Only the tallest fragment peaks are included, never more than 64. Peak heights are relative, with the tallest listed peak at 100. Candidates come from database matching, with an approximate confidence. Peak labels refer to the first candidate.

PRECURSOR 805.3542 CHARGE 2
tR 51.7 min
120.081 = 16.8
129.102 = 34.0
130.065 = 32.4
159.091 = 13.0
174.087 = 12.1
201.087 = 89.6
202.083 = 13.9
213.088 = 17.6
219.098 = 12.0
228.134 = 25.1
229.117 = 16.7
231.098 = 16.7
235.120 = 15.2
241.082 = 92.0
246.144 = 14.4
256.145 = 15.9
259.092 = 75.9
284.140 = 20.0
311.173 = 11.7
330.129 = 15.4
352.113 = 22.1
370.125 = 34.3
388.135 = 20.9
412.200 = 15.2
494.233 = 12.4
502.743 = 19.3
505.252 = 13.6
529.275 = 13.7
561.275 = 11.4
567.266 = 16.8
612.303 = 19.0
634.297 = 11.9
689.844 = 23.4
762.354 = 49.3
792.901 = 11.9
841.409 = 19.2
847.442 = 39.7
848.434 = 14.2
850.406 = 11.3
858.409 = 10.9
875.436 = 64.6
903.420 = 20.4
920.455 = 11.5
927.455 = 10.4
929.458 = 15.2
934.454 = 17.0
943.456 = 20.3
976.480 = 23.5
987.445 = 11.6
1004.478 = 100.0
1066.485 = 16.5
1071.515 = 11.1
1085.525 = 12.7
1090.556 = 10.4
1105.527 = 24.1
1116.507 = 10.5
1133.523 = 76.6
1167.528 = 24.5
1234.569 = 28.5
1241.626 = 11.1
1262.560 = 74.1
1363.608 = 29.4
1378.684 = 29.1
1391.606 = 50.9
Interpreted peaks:
m/z 219.098: y2 +EA
m/z 202.083: b2 +NS
m/z 505.252: b4 +FR
m/z 634.297: b5 +E
m/z 762.354: b6 +Q
m/z 875.436: b7 +L
m/z 1004.478: b8 +E
m/z 502.743: b8++
m/z 1133.523: b9 +E
m/z 567.266: b9++
m/z 1262.560: b10 +E
m/z 1391.606: b11 +E
m/z 201.087: y2-H2O
m/z 330.129: y3-H2O
m/z 858.409: b7-NH3
m/z 987.445: b8-NH3
m/z 494.233: b8-NH3++
m/z 1116.507: b9-NH3
m/z 174.087: a2
m/z 847.442: a7
m/z 976.480: a8
m/z 1105.527: a9
m/z 1234.569: a10
m/z 1363.608: a11
m/z 231.098: internal EE-CO
m/z 241.082: internal EE-H2O
m/z 259.092: internal EE
m/z 370.125: internal EEE-H2O
m/z 388.135: internal EEE
m/z 561.275: internal FREQ
m/z 120.081: immonium F
Assignment: NSFREQLEEEEEA
How sure: confident, 99%
Competing matches: -
Formula: C66H100N18O29 | Explained intensity: 65% | Taxon: Homo sapiens | Peptide ends: one end was not made by the enzyme | Stretches of unproven order: N1-S2, F3-R4, E12-A13

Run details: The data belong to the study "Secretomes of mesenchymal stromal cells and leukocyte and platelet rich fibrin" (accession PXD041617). The sample material stems from Homo sapiens. Proteins were digested with trypsin. The instrument in this experiment was LTQ Orbitrap Elite; ions were fragmented by HCD.